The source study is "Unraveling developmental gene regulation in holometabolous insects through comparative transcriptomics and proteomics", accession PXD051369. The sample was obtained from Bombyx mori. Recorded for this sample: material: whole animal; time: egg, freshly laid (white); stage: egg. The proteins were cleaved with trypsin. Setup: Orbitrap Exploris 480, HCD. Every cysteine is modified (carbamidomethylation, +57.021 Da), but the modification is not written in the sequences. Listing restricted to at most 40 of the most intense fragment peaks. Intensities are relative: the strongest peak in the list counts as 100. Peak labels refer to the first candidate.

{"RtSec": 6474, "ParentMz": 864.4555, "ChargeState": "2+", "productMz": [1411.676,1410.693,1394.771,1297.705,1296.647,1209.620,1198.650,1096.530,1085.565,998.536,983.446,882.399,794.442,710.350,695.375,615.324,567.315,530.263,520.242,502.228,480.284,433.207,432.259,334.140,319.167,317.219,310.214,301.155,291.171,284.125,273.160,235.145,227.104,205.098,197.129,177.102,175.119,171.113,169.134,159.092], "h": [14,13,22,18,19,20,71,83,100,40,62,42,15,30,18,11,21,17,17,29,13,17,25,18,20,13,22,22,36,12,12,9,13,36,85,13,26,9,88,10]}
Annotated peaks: y3 +GLK = 317.219; y4 +Y = 480.284; y5 +S = 567.315; y6 +Q = 695.375; y7 +V = 794.442; y9 +GF = 998.536; y10 +S = 1085.565; y11 +I = 1198.650; y13 +PV = 1394.771; b2 +FG = 205.098; b3 +E = 334.140; b5 +PV = 530.263; a2 = 177.102; int(GEP) = 284.125; int(PVI) = 310.214
Candidates:
1) FGEPVISGFVQSYGLK | almost certain, 99%
Formula: C82H122N18O23
Precursor error: +2.0 ppm
From protein: Phosphoribosylformylglycinamidine synthase (A0A8R1WNH8)
Organism: Bombyx mori
Residues the ladder does not order: F1-G2, P4-V5, G8-F9, G14-K16